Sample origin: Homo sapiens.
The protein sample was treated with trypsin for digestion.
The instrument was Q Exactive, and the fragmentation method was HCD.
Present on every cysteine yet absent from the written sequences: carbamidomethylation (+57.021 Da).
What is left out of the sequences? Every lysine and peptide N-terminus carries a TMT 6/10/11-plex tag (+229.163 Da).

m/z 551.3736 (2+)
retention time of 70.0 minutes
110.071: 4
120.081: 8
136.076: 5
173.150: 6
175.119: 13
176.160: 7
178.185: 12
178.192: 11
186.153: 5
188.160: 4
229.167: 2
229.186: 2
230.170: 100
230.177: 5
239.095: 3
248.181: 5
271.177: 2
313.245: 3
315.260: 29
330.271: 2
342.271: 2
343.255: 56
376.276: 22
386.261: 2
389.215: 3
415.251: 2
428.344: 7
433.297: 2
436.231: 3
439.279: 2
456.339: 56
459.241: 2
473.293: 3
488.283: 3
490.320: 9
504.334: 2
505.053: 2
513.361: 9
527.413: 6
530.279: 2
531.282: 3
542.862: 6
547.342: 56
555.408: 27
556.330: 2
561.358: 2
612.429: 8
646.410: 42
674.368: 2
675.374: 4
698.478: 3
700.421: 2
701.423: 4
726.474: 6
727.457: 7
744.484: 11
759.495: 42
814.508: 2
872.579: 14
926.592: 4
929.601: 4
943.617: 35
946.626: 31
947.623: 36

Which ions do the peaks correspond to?
376.276 = y1 +K; 433.297 = y2 +G; 504.334 = y3 +A; 646.410 = y5 +AA; 759.495 = y6 +L; 343.255 = b1 +L; 456.339 = b2 +L; 726.474 = b6; 315.260 = a1; 428.344 = a2; 698.478 = a6; 542.862 = precursor-NH3++; 230.170 = tag ion

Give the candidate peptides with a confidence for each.
LLAAAGK - good, 85% / something unlisted - speculative, 15%

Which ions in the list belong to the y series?
y1, y2, y3, y5 and y6.

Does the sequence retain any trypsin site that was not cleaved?
None were missed.

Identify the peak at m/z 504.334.
That peak, m/z 504.334, is y3: the last 3 residues (AGK), charge 1+.